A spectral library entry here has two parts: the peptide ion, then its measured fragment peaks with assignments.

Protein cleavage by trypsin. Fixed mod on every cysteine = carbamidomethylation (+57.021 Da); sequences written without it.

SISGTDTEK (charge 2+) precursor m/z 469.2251
84.088 1%
86.112 1%
110.072 2%
128.107 2%
129.103 1% y1-H2O
147.113 2% y1
173.129 32% a2
201.122 13% b2
213.097 1%
231.098 1% TE internal
246.105 1%
252.035 2%
276.155 3% y2
288.149 2%
288.165 1%
291.034 1%
293.016 1%
300.123 1%
328.109 1%
357.135 2%
361.142 2%
362.069 2%
377.172 1%
377.210 3% y3
417.192 1% y8-NH3^2+
426.152 2%
433.152 1%
445.171 1%
451.210 1%
462.184 2%
537.182 1%
573.220 2%
591.234 1%
593.282 2% y5
650.273 1%
650.300 9% y6
650.335 1%
666.398 5%
668.406 3%
719.310 4% y7-H2O
719.334 5%
719.355 1%
737.337 100% y7
738.324 12%
738.368 7%
919.438 3%
937.638 1%
1440.611 1%
Conf.: near certain, 99%

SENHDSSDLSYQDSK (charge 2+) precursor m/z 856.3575
121.564 5%
129.102 18% y1-H2O
130.086 7% y1-NH3
135.773 6%
136.076 12% imm Y
143.175 5%
145.805 5%
147.112 10% y1
155.082 10%
213.718 7%
217.083 10% b2
217.878 8%
224.113 8%
226.154 7%
234.145 79% y2
234.832 7%
242.824 7%
244.094 11% EN internal
244.165 12%
254.149 11%
331.126 10% b3
349.172 32% y3
354.629 7%
410.159 8%
440.189 32% a4
468.185 13% b4
477.232 17% y4
492.930 10%
583.211 66% b5
583.296 14%
584.304 34%
610.367 9%
611.361 14%
627.378 89%
628.386 100%
640.294 14% y5
691.293 35% y12^2+
727.323 44% y6
748.317 15% y13^2+
748.819 35%
838.844 10%
840.407 33% y7
847.849 53% precursor-NH3^2+
872.300 41% b8
985.387 45% b9
994.974 10%
1043.485 10%
1072.419 13% b10
1129.496 38% y10
1130.484 12%
1244.522 45% y11
1473.535 14%
1478.581 18% b13
Conf.: near certain, 99%